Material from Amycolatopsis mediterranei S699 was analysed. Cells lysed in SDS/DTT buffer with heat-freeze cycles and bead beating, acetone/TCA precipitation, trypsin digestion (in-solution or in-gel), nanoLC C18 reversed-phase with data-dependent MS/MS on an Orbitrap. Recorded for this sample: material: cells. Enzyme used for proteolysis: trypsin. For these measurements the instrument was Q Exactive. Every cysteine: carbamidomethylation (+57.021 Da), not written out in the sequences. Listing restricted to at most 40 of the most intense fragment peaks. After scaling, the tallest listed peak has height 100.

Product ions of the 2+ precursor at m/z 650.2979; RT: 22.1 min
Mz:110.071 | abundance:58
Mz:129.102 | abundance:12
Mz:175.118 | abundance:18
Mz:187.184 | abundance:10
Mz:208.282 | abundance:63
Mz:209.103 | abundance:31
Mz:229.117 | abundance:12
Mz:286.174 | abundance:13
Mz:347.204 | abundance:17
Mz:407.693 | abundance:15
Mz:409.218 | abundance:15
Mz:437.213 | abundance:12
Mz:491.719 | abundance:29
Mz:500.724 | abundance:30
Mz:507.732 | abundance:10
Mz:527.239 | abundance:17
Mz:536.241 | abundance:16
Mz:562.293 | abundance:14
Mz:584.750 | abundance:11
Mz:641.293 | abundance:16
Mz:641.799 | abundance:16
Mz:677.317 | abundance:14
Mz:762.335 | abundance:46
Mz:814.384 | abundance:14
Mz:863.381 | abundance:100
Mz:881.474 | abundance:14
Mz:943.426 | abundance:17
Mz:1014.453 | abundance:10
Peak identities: y8 (863.381); imm H (110.071); y7 (762.335); int(AH) (209.103); y9++ (500.724); y9-H2O++ (491.719); y1 (175.118); y3 (347.204); y10-H2O++ (527.239); y10++ (536.241); parent-H2O++ M+1 (641.799); parent-H2O++ (641.293); a4 (409.218); b4 (437.213); b2 (229.117); y11-H2O++ (584.750)
Peptide: IDAHTNADDATR
Est. probability: 99%
Modified residues: none
Formula: C51H82N18O22
Calculated mass: 1298.5851 Da
Error: -3.0 ppm
Protein: Pyruvate dehydrogenase E1 component subunit alpha (RAM_38900, A0A9R0P4T5)
Measured neutral mass: 1298.581 Da